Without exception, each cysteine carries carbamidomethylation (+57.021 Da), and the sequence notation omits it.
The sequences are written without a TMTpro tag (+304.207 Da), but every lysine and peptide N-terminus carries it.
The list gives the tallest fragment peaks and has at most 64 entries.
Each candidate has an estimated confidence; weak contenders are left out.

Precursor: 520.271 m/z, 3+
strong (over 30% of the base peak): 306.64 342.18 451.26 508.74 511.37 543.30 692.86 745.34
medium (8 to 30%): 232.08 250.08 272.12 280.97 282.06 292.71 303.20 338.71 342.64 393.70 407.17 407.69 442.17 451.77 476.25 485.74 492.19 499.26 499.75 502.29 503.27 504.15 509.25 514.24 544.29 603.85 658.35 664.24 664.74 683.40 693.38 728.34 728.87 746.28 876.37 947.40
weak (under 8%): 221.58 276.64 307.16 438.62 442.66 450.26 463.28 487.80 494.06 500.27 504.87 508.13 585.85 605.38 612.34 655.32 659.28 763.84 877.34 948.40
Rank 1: HGLAMSDPVDGR [very high]
Share of listed intensity explained: 61%
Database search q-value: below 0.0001
Protein match: Putative oxidoreductase (Putative secreted protein) (KY5_7082, A0A291QJV4)
Species: Streptomyces formicae
Measured neutral mass: 1557.791 Da
Fragment assignments:
232.08 → y2
543.30 → y5
272.12 → y5²⁺
658.35 → y6
745.34 → y7
876.37 → y8
438.62 → y8²⁺
947.40 → y9
442.17 → b1
221.58 → b1²⁺
499.26 → b2
250.08 → b2²⁺
612.34 → b3
306.64 → b3²⁺
683.40 → b4
342.18 → b4²⁺
407.69 → b5²⁺
451.26 → b6²⁺
508.74 → b7²⁺
664.24 → b10²⁺
692.86 → b11²⁺
728.34 → y7-NH3
499.75 → b7-H2O²⁺
514.24 → precursor-H2O³⁺
544.29 → y5 iso1
659.28 → y6 iso1
746.28 → y7 iso1
877.34 → y8 iso1
948.40 → y9 iso1

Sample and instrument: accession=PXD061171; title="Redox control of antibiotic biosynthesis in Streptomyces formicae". Sample organism: Streptomyces formicae. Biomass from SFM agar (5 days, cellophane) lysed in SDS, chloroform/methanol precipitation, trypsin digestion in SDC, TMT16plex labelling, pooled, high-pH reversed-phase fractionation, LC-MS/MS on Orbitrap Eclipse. Experimental condition: material: whole-cell biomass; medium: SFM agar; time: 5 days growth. Proteins were proteolysed with trypsin. Peptides were fragmented with CID and the spectra were recorded on Orbitrap Eclipse. MS2 resolution: low (0.5 m/z tolerance).